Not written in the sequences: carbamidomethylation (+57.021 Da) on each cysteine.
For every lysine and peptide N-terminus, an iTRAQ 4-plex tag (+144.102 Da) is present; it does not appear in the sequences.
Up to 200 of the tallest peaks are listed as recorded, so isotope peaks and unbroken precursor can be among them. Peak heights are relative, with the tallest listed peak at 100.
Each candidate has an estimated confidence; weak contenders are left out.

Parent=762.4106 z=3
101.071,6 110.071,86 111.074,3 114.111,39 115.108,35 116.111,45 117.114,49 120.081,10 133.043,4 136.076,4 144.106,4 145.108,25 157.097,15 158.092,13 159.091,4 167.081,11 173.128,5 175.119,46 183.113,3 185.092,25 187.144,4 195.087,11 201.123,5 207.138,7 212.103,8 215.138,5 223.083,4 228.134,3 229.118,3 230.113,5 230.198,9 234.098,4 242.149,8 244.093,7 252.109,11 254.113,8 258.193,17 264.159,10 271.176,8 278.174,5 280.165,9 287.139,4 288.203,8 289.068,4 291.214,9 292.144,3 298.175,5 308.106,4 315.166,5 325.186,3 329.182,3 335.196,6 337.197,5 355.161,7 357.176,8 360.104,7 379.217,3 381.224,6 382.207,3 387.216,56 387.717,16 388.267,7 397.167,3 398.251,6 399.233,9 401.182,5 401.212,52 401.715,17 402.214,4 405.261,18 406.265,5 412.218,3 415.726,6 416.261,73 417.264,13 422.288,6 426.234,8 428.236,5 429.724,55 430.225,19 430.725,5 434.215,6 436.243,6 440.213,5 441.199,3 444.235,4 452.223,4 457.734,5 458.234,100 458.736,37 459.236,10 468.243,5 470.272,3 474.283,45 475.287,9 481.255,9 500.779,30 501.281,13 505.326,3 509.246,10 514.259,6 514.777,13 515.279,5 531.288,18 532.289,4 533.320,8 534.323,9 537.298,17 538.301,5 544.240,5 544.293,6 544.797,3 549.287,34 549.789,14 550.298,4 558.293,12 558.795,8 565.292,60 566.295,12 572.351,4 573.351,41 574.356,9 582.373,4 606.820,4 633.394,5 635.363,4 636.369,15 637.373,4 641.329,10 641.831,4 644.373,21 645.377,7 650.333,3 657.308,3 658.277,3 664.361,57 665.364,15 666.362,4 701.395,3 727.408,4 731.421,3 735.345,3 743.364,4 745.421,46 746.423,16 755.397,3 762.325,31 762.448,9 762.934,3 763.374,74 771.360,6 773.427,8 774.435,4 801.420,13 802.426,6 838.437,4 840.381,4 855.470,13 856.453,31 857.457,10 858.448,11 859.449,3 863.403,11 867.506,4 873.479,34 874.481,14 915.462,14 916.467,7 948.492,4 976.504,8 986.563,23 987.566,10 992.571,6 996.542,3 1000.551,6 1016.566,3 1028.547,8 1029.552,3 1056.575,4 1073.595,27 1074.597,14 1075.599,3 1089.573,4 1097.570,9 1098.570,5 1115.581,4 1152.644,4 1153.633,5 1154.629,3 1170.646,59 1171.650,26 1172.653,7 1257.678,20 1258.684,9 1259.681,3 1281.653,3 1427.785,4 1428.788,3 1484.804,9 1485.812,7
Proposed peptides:
1. IFCVHGGLSPSIQTLDQIR 99%
Calculated monoisotopic mass: 2284.2120 Da
Error: -0.9 ppm
Matched intensity: 73%
From protein: Serine/threonine-protein phosphatase 4 catalytic subunit (Ppp4c, P97470)
Order not shown by the fragments: none
Peak labels: 175.119 y1, 288.203 y2, 416.261 y3, 531.288 y4, 644.373 y5, 745.421 y6, 873.479 y7, 986.563 y8, 1073.595 y9, 537.298 y9^2, 1170.646 y10, 1257.678 y11, 1427.785 y13, 1484.804 y14, 258.193 b1, 405.261 b2, 565.292 b3, 664.361 b4, 801.420 b5, 401.212 b5^2, 858.448 b6, 429.724 b6^2, 915.462 b7, 458.234 b7^2, 1028.547 b8, 514.777 b8^2, 1115.581 b9, 558.293 b9^2, 606.820 b10^2, 650.333 b11^2, 158.092 y1-NH3, 271.176 y2-NH3, 398.251 y3-H2O, 399.233 y3-NH3, 514.259 y4-NH3, 727.408 y6-H2O, 855.470 y7-H2O, 856.453 y7-NH3, 428.236 y7-H2O^2, 1056.575 y9-NH3, 1152.644 y10-H2O, 1097.570 b9-H2O, 549.287 b9-H2O^2, 1281.653 b11-H2O, 641.329 b11-H2O^2, 230.198 a1, 636.369 a4, 773.427 a5, 1000.551 a8, 157.097 int(SP-CO), 167.081 int(SP-H2O), 173.128 int(LS-CO), 183.113 int(LS-H2O), 185.092 int(SP), 187.144 int(TL-CO), 195.087 int(HG), 201.123 int(LS), 212.103 int(QT-H2O), 215.138 int(TL), 228.134 int(GGL), 229.118 int(LD), 230.113 int(QT), 242.149 int(IQ), 244.093 int(DQ), 252.109 int(HGG), 280.165 int(LSP-H2O), 298.175 int(LSP), 308.106 int(FC), 315.166 int(GGLS), 329.182 int(SIQ), 357.176 int(LDQ), 397.167 int(CVH), 426.234 int(PSIQ), 101.071 Imm-Q, 110.071 Imm-H, 120.081 Imm-F, 133.043 Imm-C(cam), 145.108 cleaved tag, 114.111 reporter, 115.108 reporter, 116.111 reporter, 117.114 reporter, 111.074 Imm-H 13C, 401.715 b5^2 13C, 402.214 b5^2 13C2, 406.265 b2 13C, 417.264 y3 13C, 430.225 b6^2 13C, 430.725 b6^2 13C2, 458.736 b7^2 13C, 459.236 b7^2 13C2, 515.279 b8^2 13C, 532.289 y4 13C, 549.789 b9-H2O^2 13C, 558.795 b9^2 13C, 566.295 b3 13C, 637.373 a4 13C, 641.831 b11-H2O^2 13C, 645.377 y5 13C, 665.364 b4 13C, 666.362 b4 13C2, 746.423 y6 13C, 774.435 a5 13C, 802.426 b5 13C, 857.457 y7-NH3 13C, 859.449 b6 13C, 874.481 y7 13C, 916.467 b7 13C, 987.566 y8 13C, 1029.552 b8 13C, 1074.597 y9 13C, 1075.599 y9 13C2, 1098.570 b9-H2O 13C, 1171.650 y10 13C, 1172.653 y10 13C2, 1258.684 y11 13C, 1259.681 y11 13C2, 1428.788 y13 13C, 1485.812 y14 13C

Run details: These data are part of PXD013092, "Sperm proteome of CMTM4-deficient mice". The sample derives from Mus musculus. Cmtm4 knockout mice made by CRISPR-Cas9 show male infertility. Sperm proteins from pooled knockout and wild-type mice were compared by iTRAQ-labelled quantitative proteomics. Proteins were cut into peptides with trypsin. Acquired on Q Exactive.